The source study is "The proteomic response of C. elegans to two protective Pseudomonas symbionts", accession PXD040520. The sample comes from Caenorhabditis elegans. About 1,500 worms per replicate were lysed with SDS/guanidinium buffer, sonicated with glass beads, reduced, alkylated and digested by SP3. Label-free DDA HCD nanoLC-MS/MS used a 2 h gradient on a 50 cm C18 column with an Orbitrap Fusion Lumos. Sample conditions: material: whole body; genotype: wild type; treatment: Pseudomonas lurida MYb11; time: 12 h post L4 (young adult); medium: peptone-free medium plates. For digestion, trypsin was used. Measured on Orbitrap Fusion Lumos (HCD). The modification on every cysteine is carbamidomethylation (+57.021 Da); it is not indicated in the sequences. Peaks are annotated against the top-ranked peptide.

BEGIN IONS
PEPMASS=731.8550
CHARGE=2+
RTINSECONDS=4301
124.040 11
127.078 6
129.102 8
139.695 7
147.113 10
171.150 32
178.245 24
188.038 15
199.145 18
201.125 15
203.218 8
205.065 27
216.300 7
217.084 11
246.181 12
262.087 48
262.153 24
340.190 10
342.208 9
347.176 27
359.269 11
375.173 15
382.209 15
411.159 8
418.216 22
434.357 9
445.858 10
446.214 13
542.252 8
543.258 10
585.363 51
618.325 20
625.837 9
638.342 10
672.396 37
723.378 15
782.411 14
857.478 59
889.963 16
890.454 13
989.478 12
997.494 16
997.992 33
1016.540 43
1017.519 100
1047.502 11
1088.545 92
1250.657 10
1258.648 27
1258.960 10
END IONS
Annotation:
147.11	y1
246.18	y2
359.27	y3
585.36	y5
672.40	y6
857.48	y8
1088.55	y10
1258.65	y12
205.07	b2
262.09	b3
375.17	b4
446.21	b5
129.10	y1-H2O
382.21	b5-CH4SO
347.18	a4
418.22	a5
340.19	internal PEI
Candidate: GM[Oxidation]GLACGQSPEIVK
Probability: 99%
Formula: C60H103N17O21S2 | Monoisotopic mass: 1461.6956 Da | Precursor mass error: -0.1 ppm | Matched intensity: 46% | Backbone bonds with an ion: 10 of 13 | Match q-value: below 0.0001 | Protein: Dihydropyrimidine dehydrogenase [NADP(+)] (dpyd-1, Q18164) | Taxon: Caenorhabditis elegans | Residues the ladder does not order: G1-M2, G7-Q8, P10-E11